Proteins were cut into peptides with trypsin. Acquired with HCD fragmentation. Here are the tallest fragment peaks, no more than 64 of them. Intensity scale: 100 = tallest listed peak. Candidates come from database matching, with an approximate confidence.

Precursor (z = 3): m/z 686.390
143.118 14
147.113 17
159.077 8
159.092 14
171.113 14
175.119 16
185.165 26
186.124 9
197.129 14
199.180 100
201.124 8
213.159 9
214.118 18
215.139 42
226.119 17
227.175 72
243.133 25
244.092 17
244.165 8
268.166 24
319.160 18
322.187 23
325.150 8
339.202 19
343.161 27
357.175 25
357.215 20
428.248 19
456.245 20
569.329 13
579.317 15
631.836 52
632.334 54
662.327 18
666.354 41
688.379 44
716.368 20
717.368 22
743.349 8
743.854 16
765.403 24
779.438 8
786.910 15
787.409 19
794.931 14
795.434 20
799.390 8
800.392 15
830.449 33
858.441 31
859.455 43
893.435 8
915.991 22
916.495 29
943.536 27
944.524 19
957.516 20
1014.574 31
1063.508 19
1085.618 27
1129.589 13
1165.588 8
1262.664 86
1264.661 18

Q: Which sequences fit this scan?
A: {"LLLENVLPAHVAAHFIGDK": "high, 99%"}

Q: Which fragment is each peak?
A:
- y1, 147.113
- y3, 319.160
- y5, 579.317
- y6, 716.368
- y7, 787.409
- y8, 858.441
- y9, 957.516
- y12, 1262.664
- y12++, 631.836
- y13++, 688.379
- y15++, 794.931
- y16++, 859.455
- y17++, 915.991
- b2, 227.175
- a2, 199.180
- int. ENV-H2O, 325.150
- int. ENV, 343.161
- int. LEN, 357.175
- int. LENV, 456.245
- y12++ M+1, 632.334
- y15++ M+1, 795.434
- y17++ M+1, 916.495

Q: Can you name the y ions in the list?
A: y1, y3, y5, y6, y7, y8, y9, y12, y13, y15, y16 and y17.